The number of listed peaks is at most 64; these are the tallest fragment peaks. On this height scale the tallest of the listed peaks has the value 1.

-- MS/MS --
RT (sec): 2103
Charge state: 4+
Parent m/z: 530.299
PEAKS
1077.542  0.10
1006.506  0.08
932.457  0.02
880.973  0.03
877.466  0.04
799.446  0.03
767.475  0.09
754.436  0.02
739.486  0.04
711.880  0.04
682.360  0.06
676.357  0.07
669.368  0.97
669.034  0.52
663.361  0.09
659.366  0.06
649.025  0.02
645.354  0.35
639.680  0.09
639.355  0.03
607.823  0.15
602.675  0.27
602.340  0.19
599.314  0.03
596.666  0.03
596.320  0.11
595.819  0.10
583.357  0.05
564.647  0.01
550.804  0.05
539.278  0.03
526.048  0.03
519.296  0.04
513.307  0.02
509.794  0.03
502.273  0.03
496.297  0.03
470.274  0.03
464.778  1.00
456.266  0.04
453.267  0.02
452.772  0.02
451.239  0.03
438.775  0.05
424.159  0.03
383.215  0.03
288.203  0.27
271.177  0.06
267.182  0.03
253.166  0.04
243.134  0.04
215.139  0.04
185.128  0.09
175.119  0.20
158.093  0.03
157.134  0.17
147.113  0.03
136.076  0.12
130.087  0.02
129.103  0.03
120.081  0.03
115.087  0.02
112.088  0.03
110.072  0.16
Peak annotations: 110.072 -> immonium H, 112.088 -> immonium R-17, 136.076 -> immonium Y, 157.134 -> a2, 158.093 -> y1-17, 175.119 -> y1, 185.128 -> b2, 215.139 -> int. EL-28, 243.134 -> int. EL, 383.215 -> y3, 424.159 -> int. HNGD, 451.239 -> y11^3+, 452.772 -> b8^2+, 456.266 -> y7-17^2+, 464.778 -> y7^2+, 470.274 -> int. AELR, 496.297 -> y4, 509.794 -> b9^2+, 550.804 -> y9^2+, 564.647 -> y14^3+, 583.357 -> b5, 595.819 -> b11^2+, 596.320 -> b11^2+ M+1, 599.314 -> y10-17^2+, 602.340 -> y15^3+, 602.675 -> y15^3+ M+1, 607.823 -> y10^2+, 645.354 -> y16^3+, 659.366 -> y5, 669.034 -> y17^3+, 669.368 -> y17^3+ M+1, 676.357 -> y11^2+, 739.486 -> a7, 767.475 -> b7
Candidates:
* LAELRLAHNGDLRYLHAR (confidence 99%)
Modified residues: none; Chemical formula: C93H152N32O25; Monoisotopic mass: 2117.1606 Da; Share of listed intensity explained: 78%; Bonds covered: 13 of 17; From protein: Nyctalopin (NYX, Q9GZU5); Measured neutral mass: 2117.167 Da

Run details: Source species: Homo sapiens. Protease used: trypsin. Fragmentation was done with HCD.